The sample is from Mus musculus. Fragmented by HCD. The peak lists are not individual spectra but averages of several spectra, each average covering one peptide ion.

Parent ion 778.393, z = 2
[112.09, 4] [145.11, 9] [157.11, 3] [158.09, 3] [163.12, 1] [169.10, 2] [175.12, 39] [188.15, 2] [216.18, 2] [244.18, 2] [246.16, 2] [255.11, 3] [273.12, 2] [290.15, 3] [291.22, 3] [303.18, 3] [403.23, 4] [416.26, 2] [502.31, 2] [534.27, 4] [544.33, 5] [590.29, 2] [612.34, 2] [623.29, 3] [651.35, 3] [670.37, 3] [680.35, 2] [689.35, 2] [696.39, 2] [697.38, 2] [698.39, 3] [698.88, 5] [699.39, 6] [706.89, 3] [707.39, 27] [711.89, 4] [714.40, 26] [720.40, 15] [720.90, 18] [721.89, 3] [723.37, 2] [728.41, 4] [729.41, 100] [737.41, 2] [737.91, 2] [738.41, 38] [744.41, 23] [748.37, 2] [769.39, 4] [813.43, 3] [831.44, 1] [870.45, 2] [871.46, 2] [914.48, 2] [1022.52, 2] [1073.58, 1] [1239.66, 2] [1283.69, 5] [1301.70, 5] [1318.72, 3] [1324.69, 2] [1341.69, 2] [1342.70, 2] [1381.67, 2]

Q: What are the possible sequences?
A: [+144.1021]-VSGRTS[+79.9663]PLMLDR
Posterior probability: 0.85
Runners-up: [+144.1021]-VSGRT[+79.9663]SPLMLDR (confidence 0.10)
The site of the modification is ambiguous.

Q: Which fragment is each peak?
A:
175.12: y1
290.15: y2
403.23: y3
534.27: y4
744.41: y6
244.18: b1
544.33: b4
1022.52: b8
1381.67: b11
157.11: y1-H2O
158.09: y1-NH3
273.12: y2-NH3
813.43: y7-H3PO4
914.48: y8-H3PO4
714.40: b6-H3PO4
1283.69: b11-H3PO4
216.18: a1
729.41: precursor-H3PO4 2+
769.39: precursor-H2O 2+
112.09: imm R-NH3
145.11: intact tag

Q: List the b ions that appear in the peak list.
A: b1, b4, b8 and b11.